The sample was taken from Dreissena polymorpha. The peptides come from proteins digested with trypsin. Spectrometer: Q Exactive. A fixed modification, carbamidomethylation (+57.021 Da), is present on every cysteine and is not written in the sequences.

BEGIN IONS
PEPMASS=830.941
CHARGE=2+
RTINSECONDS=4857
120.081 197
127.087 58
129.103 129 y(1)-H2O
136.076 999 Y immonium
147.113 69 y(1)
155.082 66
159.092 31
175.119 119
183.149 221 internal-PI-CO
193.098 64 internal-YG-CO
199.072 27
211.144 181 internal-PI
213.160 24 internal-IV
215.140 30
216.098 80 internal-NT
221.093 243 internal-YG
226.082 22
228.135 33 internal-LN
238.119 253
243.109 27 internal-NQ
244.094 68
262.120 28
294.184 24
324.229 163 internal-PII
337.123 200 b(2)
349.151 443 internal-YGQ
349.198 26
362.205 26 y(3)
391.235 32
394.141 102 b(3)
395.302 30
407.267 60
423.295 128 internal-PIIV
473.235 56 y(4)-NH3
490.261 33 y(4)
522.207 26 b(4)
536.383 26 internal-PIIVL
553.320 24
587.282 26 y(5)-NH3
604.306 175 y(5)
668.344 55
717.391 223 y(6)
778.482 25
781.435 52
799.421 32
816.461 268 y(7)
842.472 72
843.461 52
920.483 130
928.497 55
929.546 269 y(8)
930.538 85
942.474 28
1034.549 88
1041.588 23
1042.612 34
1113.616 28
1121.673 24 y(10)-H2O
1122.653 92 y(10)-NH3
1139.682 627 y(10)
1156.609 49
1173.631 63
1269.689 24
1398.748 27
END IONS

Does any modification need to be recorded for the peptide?
Yes, the following: acetylation on the N-terminus.

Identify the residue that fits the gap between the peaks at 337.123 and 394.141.
The gap amounts to 57.018; the matching residue is glycine (G) at residue mass 57.021.

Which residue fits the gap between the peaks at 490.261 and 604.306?
For a gap of 114.045, the match is asparagine (N), with residue mass 114.043.

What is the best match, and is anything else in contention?
(ac)-MYGQPIIVLNQNTK
Assignment confidence: secure

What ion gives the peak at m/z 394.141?
The peak at m/z 394.141 comes from b(3), that is, the first 3 residues (MYG), charge 1+.

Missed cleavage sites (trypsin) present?
Count: 0.

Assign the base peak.
The signal at m/z 136.076 corresponds to Y immonium, namely the immonium ion of tyrosine.

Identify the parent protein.
T-complex protein 1 subunit gamma (DPMN_107594, A0A9D4K767), residues 1 to 14 (other genes whose proteins hold it: 1).